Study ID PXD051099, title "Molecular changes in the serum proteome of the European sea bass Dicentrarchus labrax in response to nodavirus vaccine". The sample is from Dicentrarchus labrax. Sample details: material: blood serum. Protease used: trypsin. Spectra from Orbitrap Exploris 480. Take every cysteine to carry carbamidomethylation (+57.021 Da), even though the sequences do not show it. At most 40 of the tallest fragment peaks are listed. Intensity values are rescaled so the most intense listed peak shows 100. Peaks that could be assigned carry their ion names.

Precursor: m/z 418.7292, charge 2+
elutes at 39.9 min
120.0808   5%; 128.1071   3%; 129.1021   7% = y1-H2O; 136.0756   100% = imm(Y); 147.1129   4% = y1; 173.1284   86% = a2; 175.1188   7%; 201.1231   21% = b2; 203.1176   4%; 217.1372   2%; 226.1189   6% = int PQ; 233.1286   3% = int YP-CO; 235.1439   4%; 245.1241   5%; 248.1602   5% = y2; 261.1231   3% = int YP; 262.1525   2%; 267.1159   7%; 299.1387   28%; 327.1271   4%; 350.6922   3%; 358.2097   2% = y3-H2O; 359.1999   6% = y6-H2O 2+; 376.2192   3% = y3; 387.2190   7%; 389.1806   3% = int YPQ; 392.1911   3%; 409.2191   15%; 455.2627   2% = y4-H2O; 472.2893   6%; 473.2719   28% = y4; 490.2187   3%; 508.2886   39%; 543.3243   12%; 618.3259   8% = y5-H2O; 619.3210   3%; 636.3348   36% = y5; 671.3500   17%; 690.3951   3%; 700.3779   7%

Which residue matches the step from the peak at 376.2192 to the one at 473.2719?
Here the gap is 97.0527, a match for proline (P) with its residue mass of 97.0528.

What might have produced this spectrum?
{"TVYPQTK": 0.99}